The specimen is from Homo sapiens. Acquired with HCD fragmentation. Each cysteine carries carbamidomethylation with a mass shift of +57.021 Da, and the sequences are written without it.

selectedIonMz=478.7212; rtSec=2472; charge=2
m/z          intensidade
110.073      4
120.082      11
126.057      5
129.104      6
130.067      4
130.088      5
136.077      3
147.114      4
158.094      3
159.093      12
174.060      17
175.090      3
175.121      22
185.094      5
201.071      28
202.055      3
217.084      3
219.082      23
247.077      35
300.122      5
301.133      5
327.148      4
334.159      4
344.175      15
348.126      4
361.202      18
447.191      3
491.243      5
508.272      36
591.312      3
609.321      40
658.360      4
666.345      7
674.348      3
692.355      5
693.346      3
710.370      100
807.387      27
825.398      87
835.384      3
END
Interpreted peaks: {"175.121": "y1", "361.202": "y2", "508.272": "y3", "609.321": "y4", "710.370": "y5", "825.398": "y6", "247.077": "b2", "348.126": "b3", "158.094": "y1-NH3", "344.175": "y2-NH3", "491.243": "y3-NH3", "591.312": "y4-H2O", "692.355": "y5-H2O", "693.346": "y5-NH3", "807.387": "y6-H2O", "219.082": "a2", "217.084": "internal DT", "334.159": "internal FW", "120.082": "immonium F", "159.093": "immonium W"}
Best hit: MDTTFWR
Probability: 0.99
Lower-ranked matches: none close
PTMs: none
Share of listed intensity explained: 79%
Backbone bonds with an ion: 6 of 6
Measured neutral mass: 955.428 Da